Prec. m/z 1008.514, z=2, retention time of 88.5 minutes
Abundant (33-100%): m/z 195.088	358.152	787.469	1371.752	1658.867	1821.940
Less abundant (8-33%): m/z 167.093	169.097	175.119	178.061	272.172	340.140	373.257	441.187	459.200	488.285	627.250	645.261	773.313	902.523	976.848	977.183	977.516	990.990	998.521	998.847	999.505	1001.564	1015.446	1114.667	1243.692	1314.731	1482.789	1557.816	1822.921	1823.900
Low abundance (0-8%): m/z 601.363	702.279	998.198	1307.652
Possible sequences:
1. GHYTE[Carbamidomethyl]GAELVDSVLDVVR, probability 0.90
PTMs: carbamidomethylation on E5
Bonds covered: 12 of 17
Residues whose order the peaks leave open: G1-H2, E8-L9, V10-D11, S12-V13
Annotation:
a2	167.09
y1	175.12
b2	195.09
b3-H2O	340.14
b3	358.15
y3	373.26
b4-H2O	441.19
b4	459.20
y4	488.29
y5	601.36
b5-H2O	627.25
b5	645.26
b6	702.28
y7	787.47
precursor-H2O^2+	999.51
y9	1001.56
b9	1015.45
y11	1243.69
y12	1314.73
y13	1371.75
y14	1557.82
y15	1658.87
y16	1821.94
b17-H2O	1823.90

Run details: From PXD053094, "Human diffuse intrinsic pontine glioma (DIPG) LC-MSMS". The analysed material came from Homo sapiens. The sample: material: anti-Flag immunoprecipitate from whole-cell lysate; extract: Flag affinity pull-down, SDS-PAGE gel bands. Digestion: trypsin. These are HCD spectra acquired on Q Exactive HF.